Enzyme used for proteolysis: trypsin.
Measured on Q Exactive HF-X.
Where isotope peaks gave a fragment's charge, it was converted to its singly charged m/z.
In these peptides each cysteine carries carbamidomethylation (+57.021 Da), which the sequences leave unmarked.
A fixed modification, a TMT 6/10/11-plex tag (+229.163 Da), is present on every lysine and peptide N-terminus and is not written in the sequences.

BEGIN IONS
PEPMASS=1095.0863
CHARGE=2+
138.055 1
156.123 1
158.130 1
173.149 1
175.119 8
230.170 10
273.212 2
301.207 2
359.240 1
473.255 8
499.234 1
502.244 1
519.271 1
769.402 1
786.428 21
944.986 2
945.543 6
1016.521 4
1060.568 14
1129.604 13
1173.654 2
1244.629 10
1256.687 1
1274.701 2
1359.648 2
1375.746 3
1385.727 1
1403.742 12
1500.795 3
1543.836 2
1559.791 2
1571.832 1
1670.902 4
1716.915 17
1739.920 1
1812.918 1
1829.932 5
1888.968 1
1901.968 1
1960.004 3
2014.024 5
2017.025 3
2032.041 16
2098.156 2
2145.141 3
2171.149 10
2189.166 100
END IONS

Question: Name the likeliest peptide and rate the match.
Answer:
#1 AGDKDDITEPAVCALR | confident, 99%

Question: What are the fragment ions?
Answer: 2189.166 (precursor); 786.428 (y7); 1716.915 (y13); 1060.568 (b6); 1129.604 (y10); 1403.742 (b9); 1244.629 (y11); 230.170 (intact tag); 175.119 (y1); 473.255 (b3); 945.543 (b5); 1016.521 (y9); 1670.902 (b12); 1500.795 (b10); 1375.746 (a9); 301.207 (b1); 1173.654 (b7); 273.212 (a1); 1274.701 (b8); 1359.648 (y12); 944.986 (y15²⁺); 1543.836 (a11); 769.402 (y7-NH3); 1888.968 (y15); 1571.832 (b11); 359.240 (y3); 502.244 (y4-NH3); 1812.918 (b13-H2O); 1256.687 (b8-H2O); 1901.968 (b14); 1385.727 (b9-H2O); 519.271 (y4); 499.234 (internal PAVCA)